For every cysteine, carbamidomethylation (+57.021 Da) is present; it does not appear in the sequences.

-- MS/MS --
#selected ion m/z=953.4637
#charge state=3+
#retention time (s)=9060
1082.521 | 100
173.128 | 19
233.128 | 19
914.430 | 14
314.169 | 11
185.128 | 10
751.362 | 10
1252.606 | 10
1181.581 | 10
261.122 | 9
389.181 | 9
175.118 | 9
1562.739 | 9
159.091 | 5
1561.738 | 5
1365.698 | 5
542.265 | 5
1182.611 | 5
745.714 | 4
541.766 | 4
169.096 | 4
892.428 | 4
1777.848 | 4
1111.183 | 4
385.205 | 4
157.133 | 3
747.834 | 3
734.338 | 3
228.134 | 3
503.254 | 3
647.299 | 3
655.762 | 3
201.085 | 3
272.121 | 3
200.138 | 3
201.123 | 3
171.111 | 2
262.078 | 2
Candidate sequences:
1) IAEADQSAPVHDCVLAVPAYFTQAER 90%
Precursor mass error: -0.4 ppm | Explained intensity: 65% | Cleavages seen: 11 of 25 | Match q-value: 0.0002 | Precursor neutral mass: 2857.369 Da
Peaks accounted for:
y1+	175.118
y4+	503.254
y6+	751.362
y7+	914.430
y9+	1082.521
y9++	541.766
y10+	1181.581
y11+	1252.606
y12+	1365.698
b2+	185.128
b3+	314.169
b4+	385.205
y6-NH3+	734.338
a2+	157.133
int(AP)	169.096
int(AV)	171.111
int(AE)	201.085
int(AEA)	272.121
y9++ isotope	542.265

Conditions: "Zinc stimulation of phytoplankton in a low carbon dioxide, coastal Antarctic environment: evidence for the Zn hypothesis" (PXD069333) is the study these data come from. Enzyme: trypsin. The measurements were made on Orbitrap Fusion.